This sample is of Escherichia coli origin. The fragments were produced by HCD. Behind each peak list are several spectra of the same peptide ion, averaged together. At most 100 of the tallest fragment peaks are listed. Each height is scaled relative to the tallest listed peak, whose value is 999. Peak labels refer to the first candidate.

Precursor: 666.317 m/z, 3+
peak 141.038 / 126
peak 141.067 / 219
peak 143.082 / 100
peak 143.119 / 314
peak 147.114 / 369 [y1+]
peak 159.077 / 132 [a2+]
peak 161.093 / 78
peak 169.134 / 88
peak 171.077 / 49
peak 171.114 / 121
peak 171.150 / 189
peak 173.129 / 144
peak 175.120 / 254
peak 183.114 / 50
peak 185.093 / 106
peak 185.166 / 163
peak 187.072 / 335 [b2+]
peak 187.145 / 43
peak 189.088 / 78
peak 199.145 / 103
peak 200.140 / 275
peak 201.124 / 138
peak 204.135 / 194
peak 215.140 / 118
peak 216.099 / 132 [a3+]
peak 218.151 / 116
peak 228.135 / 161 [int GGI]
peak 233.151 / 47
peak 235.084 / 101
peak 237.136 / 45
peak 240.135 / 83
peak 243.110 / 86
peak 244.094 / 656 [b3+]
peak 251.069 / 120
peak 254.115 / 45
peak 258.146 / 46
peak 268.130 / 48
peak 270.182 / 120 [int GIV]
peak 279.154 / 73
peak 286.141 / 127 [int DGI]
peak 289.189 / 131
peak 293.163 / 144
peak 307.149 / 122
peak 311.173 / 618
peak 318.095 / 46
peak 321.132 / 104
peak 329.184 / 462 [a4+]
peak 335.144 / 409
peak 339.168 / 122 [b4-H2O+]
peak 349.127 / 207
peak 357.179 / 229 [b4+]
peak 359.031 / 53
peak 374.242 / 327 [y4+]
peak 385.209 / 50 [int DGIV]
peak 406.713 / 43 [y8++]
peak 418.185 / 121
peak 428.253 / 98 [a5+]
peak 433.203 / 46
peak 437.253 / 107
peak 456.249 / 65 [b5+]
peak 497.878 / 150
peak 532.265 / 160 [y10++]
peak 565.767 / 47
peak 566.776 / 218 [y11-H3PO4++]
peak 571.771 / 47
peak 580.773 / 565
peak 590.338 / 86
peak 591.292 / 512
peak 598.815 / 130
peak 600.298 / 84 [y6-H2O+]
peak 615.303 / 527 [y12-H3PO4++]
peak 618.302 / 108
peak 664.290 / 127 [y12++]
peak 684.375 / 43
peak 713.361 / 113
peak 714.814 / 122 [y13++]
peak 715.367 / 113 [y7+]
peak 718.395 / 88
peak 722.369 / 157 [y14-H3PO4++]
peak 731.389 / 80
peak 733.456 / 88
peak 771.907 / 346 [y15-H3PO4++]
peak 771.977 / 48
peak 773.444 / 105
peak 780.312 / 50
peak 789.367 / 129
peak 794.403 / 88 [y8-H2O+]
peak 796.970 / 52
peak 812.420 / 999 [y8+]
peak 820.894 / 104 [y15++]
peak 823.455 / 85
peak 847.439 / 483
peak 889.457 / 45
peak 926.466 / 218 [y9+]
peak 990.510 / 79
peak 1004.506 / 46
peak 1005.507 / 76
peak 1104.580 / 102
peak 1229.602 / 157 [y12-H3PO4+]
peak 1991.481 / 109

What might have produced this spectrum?
ADGIVITPS[+79.9663]HNPPEDGGIK (prob. 99%)